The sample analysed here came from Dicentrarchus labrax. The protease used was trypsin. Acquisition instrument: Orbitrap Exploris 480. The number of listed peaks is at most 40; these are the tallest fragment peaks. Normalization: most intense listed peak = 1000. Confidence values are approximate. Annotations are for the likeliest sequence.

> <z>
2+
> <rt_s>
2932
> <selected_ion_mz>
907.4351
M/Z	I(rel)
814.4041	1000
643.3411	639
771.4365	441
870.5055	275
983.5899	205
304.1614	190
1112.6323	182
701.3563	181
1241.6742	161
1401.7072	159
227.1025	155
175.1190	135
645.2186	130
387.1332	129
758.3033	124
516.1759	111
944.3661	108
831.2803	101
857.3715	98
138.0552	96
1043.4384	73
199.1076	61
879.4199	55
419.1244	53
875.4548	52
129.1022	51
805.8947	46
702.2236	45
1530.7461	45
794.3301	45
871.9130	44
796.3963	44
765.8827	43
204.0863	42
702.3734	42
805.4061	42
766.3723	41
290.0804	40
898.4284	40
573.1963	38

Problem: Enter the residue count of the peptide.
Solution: The peptide has 15 residues.

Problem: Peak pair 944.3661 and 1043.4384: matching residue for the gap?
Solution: The gap amounts to 99.0723; the matching residue is valine (V) at residue mass 99.0684.

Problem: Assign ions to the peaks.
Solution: y1 +R at 175.1190, y2 +E at 304.1614, y5 +PLE at 643.3411, y6 +K at 771.4365, y7 +V at 870.5055, y8 +L at 983.5899, y9 +E at 1112.6323, y10 +E at 1241.6742, y11 +C(cam) at 1401.7072, y11^2 at 701.3563, y12 +E at 1530.7461, y12^2 at 765.8827, y13^2 +P at 814.4041, y14^2 +D at 871.9130, b5 at 573.1963, b7 +EE at 831.2803, b8 +L at 944.3661, b9 +V at 1043.4384, y13-H2O^2 at 805.4061, y13-NH3^2 at 805.8947, precursor-H2O^2 at 898.4284, internal PE-CO at 199.1076, internal PE at 227.1025, internal EC(cam) at 290.0804, internal PEC(cam) at 387.1332, internal EC(cam)E at 419.1244, internal PEC(cam)E at 516.1759, internal PEC(cam)EE at 645.2186, internal PEC(cam)EEL at 758.3033

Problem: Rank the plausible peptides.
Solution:
- ADPEC(cam)EELVKPLEER (confidence 99%)

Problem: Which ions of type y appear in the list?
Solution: y1, y2, y5, y6, y7, y8, y9, y10, y11, y12, y13 and y14.

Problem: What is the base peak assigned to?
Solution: The m/z 814.4041 peak is y13^2, meaning the last 13 residues (PECEELVKPLEER), charge 2+.

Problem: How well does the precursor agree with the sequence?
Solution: The expected m/z is 907.4355, making the error -0.4 ppm.

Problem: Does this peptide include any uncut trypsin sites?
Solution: Missed sites: 0.